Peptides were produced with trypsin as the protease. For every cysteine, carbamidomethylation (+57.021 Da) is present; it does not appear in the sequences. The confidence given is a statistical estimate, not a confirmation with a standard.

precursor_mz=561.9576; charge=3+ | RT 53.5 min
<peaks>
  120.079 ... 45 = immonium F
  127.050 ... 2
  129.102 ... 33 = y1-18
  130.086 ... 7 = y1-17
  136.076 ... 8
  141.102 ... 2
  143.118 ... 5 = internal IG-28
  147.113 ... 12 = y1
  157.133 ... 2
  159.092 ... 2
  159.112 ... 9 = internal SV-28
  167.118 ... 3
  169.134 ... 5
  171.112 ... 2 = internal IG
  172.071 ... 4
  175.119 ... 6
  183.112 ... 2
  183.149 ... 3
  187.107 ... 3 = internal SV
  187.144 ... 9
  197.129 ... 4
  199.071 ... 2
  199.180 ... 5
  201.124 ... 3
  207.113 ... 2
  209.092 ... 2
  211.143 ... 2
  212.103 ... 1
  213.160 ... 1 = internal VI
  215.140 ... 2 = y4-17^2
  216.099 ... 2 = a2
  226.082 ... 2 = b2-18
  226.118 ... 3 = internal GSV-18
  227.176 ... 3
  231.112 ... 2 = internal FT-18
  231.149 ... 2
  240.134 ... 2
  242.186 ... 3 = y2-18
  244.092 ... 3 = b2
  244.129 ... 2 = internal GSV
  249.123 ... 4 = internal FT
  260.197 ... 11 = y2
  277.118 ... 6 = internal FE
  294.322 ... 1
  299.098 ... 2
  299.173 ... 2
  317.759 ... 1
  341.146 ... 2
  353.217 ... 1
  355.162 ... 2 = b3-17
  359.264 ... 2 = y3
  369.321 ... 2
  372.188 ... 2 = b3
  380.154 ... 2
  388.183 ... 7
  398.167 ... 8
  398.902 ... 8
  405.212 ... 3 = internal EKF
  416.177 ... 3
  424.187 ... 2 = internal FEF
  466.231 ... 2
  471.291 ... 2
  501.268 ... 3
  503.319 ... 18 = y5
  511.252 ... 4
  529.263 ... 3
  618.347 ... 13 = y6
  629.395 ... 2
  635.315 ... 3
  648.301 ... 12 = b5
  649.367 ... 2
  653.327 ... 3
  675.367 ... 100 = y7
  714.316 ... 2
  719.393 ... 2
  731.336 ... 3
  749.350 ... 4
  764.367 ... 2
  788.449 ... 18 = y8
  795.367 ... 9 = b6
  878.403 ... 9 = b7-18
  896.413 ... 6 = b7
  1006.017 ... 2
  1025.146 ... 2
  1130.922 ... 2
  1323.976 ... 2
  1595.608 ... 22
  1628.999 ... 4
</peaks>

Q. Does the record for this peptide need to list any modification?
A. Yes, it carries deamidation on N10.

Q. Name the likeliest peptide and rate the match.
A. NEKFEFTIGN(deam)GSVIK (confidence 99%)

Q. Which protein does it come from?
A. peptidylprolyl isomerase (G4VD59), residues 79 to 93; number of other genes with the same peptide: 2.